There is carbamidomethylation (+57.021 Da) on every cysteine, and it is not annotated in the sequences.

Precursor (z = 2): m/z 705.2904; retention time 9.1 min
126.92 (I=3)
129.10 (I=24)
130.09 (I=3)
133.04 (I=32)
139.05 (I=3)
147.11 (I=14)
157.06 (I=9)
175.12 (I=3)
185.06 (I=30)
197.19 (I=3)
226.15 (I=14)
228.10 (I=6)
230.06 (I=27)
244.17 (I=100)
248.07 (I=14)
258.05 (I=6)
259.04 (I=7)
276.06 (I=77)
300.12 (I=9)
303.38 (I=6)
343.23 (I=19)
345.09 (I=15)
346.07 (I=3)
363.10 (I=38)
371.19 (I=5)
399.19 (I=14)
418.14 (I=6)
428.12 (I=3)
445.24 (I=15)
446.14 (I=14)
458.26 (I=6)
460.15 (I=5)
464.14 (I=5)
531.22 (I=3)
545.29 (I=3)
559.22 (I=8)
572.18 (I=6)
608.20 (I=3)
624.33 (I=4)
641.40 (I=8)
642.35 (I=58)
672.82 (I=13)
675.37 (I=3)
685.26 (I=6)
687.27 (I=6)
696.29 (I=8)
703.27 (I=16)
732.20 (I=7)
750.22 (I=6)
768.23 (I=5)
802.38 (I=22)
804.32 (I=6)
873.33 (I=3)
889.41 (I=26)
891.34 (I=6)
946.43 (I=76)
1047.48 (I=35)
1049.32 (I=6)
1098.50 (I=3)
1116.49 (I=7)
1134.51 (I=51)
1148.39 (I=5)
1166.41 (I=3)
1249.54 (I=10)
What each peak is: 147.11 (y1), 244.17 (y2), 343.23 (y3), 458.26 (y4), 545.29 (y5), 642.35 (y6), 802.38 (y7), 889.41 (y8), 946.43 (y9), 1047.48 (y10), 1134.51 (y11), 1249.54 (y12), 276.06 (b2), 363.10 (b3), 464.14 (b4), 608.20 (b6), 768.23 (b7), 1166.41 (b11), 129.10 (y1-18), 130.09 (y1-17), 226.15 (y2-18), 1116.49 (y11-18), 258.05 (b2-18), 345.09 (b3-18), 446.14 (b4-18), 750.22 (b7-18), 1148.39 (b11-18), 133.04 (a1), 248.07 (a2), 696.29 (p-18(2+)), 300.12 (PSD internal), 399.19 (PSDV internal), 460.15 (CPSD internal)
Likeliest peptide: CDSTGSCPSDVPK (99%)
Modifications: only the fixed ones; Calculated mass: 1408.5599 Da; Precursor error: +4.5 ppm; Bond coverage: 12 of 12; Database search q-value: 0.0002; Order not fixed by the main ion series: none

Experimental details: The digestion used trypsin. Precursor fragmentation: HCD.